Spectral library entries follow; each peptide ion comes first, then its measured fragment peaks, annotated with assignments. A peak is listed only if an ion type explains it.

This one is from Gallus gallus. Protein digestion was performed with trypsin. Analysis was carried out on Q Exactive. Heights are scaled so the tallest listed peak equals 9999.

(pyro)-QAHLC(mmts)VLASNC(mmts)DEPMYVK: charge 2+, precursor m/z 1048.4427
[102.056,267] [Imm-E] [110.072,2744] [Imm-H] [130.085,548] [y1-NH3] [136.076,1827] [Imm-Y] [147.113,1412] [y1]
[223.155,329] [int HL-CO] [229.102,1175] [int PM] [246.181,981] [y2] [251.150,881] [int HL] [292.140,1922] [a3]
[320.136,9999] [b3] [392.164,1423] [int PMY] [405.225,3186] [a4] [409.245,1215] [y3] [433.220,6235] [b4]
[466.107,254] [int SNC(mmts)D] [554.221,1070] [a5] [582.217,7304] [b5] [637.338,5048] [y5] [653.290,1501] [a6]
[681.285,6074] [b6] [748.371,815] [y6-H2O] [766.379,1732] [y6] [794.369,2922] [b7] [865.404,1638] [b8]
[881.405,325] [y7] [934.424,400] [b9-H2O] [952.438,348] [b9] [1030.399,482] [y8] [1066.477,298] [b10]
[1144.439,640] [y9] [1215.469,297] [b11] [1231.476,2279] [y10] [1302.514,3120] [y11] [1330.498,718] [b12]
[1415.596,2907] [y12] [1459.550,1943] [b13] [1514.671,1349] [y13] [1663.667,2118] [y14] [1687.625,652] [b15]
How sure: high, 99%

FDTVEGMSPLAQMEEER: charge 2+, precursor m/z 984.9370
[102.055,433] [Imm-E] [120.081,2031] [Imm-F] [173.129,1167] [int TV-CO] [175.119,1212] [y1] [201.122,1317] [int TV]
[211.143,594] [int PL] [217.081,471] [int DT] [229.116,1041] [int VE] [235.107,556] [a2] [263.103,2556] [b2]
[286.142,469] [int VEG] [304.161,1018] [y2] [346.140,3418] [b3-H2O] [364.151,2939] [b3] [433.208,707] [y3]
[445.207,1119] [b4-H2O] [463.218,400] [b4] [551.765,482] [y9++] [562.249,640] [y4] [574.249,456] [b5-H2O]
[631.271,493] [b6-H2O] [693.288,1191] [y5] [803.327,604] [y6-H2O] [821.350,1556] [y6] [892.382,1562] [y7]
[1005.458,517] [y8] [1102.521,9999] [y9] [1189.552,8153] [y10] [1320.597,2029] [y11] [1377.615,7695] [y12]
[1488.649,1046] [y13-H2O] [1506.656,5576] [y13]
How sure: high, 99%

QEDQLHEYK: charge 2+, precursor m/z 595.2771
[110.072,9306] [Imm-H] [136.076,2724] [Imm-Y] [147.113,8641] [y1] [230.114,1725] [a2] [310.175,5757] [y2]
[367.167,1988] [b6-H2O++] [373.135,2227] [b3] [380.193,1038] [int LHE] [400.703,1523] [y6-NH3++] [421.210,2838] [y3-H2O]
[431.689,3384] [b7-H2O++] [439.220,1930] [y3] [484.168,1687] [b4-NH3] [576.278,4767] [y4] [586.271,9999] [parent-H2O++]
[689.362,2474] [y5] [800.399,877] [y6-NH3] [863.354,2662] [b7-NH3] [932.447,2588] [y7]
How sure: high, 99%

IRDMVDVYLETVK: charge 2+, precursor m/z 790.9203
[130.088,3494] [y1-NH3] [136.076,9999] [Imm-Y] [147.112,5181] [y1] [246.180,2409] [y2] [253.166,1050] [b2-NH3]
[347.229,2544] [y3] [415.217,916] [b7++] [476.273,1195] [y4] [496.746,1339] [b8++] [553.286,993] [b9++]
[589.356,807] [y5] [730.355,4623] [b6] [829.423,4498] [b7] [1077.580,1079] [a9] [1105.574,2795] [b9]
[1206.614,1118] [a10] [1234.614,3553] [b10] [1317.653,2067] [b11-H2O] [1335.668,2072] [b11] [1406.738,1593] [a12]
[1434.716,1497] [b12]
How sure: high, 99%

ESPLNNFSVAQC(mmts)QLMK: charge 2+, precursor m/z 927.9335
[101.071,2582] [Imm-Q] [104.053,1452] [Imm-M] [120.081,4517] [Imm-F] [129.102,4520] [y1-H2O] [147.113,5584] [y1]
[296.124,4239] [b3-H2O] [325.187,6474] [int PLN] [391.238,1549] [y3] [439.231,1925] [int PLNN] [524.245,1160] [b5-NH3]
[586.294,1422] [int PLNNF] [638.281,1636] [b6-NH3] [668.297,3806] [y5] [796.349,3704] [y6] [819.889,4168] [y14++]
[867.390,8830] [y7] [966.450,3355] [y8] [1053.485,9999] [y9] [1200.547,3602] [y10] [1314.596,3553] [y11]
[1428.635,5890] [y12]
How sure: high, 99%

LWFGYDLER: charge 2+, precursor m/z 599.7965
[102.054,608] [Imm-E] [120.081,8974] [Imm-F] [136.076,3227] [Imm-Y] [159.091,7118] [Imm-W] [175.119,4509] [y1]
[272.176,3889] [a2] [287.136,505] [y2-NH3] [300.170,2422] [b2] [304.162,535] [y2] [417.247,1721] [y3]
[695.335,749] [y5] [752.355,4736] [y6] [899.425,9999] [y7] [1085.498,807] [y8]
How sure: high, 99%